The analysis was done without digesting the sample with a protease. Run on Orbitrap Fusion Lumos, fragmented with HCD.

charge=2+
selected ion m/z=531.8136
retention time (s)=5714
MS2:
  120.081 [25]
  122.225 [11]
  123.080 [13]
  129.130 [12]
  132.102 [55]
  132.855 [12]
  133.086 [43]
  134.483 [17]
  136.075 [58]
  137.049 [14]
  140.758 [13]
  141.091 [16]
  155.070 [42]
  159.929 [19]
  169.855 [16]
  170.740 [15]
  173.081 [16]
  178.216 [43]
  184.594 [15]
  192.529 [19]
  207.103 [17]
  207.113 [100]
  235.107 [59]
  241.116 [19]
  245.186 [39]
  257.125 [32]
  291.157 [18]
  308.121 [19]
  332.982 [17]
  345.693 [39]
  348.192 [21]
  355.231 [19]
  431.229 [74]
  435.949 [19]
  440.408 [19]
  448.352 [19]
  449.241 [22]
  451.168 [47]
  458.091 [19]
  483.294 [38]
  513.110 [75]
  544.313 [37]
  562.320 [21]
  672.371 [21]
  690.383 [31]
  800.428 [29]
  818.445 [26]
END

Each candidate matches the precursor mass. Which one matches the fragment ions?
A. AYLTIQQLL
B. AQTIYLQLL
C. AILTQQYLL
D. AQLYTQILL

AYLTIQQLL, option A. Matches among the b and y ions: 8 for A, 4 for B, 3 for C and 3 for D.

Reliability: almost certain, 99%
Interpreted peaks:
m/z 132.102: y1+
m/z 245.186: y2+
m/z 235.107: b2+
m/z 348.192: b3+
m/z 449.241: b4+
m/z 562.320: b5+
m/z 690.383: b6+
m/z 818.445: b7+
m/z 355.231: y3-H2O+
m/z 483.294: y4-H2O+
m/z 431.229: b4-H2O+
m/z 544.313: b5-H2O+
m/z 672.371: b6-H2O+
m/z 800.428: b7-H2O+
m/z 207.113: a2+
m/z 257.125: internal QQ
m/z 136.075: imm Y